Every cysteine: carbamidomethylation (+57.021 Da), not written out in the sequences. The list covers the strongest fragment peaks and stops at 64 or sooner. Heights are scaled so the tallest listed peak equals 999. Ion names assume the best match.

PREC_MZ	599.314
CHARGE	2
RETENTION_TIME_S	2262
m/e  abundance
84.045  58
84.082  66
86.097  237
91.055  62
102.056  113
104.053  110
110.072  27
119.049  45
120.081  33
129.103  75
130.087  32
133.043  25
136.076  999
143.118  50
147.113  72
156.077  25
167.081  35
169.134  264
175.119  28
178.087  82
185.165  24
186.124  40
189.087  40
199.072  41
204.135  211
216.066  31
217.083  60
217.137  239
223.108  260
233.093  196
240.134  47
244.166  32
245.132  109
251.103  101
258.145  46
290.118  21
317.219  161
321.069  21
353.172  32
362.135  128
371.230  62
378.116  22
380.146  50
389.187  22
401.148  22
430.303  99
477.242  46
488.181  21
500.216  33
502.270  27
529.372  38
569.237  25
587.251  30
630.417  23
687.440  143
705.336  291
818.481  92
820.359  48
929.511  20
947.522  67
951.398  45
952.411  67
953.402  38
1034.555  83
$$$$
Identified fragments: y1+ 147.113, y2+ 204.135, y3+ 317.219, y4+ 430.303, y5+ 529.372, y6+ 630.417, y7+ 687.440, y8+ 818.481, y9+ 947.522, y10+ 1034.555, b2+ 251.103, b3+ 380.146, y1-H2O+ 129.103, y1-NH3+ 130.087, y2-H2O+ 186.124, y9-H2O+ 929.511, b2-H2O+ 233.093, b3-H2O+ 362.135, a2+ 223.108, int SE-CO 189.087, int SE-H2O 199.072, int SE 217.083, int GTV-H2O 240.134, int GTV 258.145, int MGT 290.118, int GTVI 371.230, int MGTV 389.187, imm E-H2O 84.045, imm K-NH3 84.082, imm L/I 86.097, imm E 102.056, imm M 104.053, imm Y 136.076
Best match: YSEMGTVIIGK
Confidence: 99%
Modified residues: none
Elemental formula: C53H88N12O17S
Bonds covered: 10 of 10

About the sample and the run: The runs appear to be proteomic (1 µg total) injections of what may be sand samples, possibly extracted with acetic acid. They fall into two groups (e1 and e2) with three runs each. The proteins underwent trypsin digestion. Peptide fragmentation: HCD.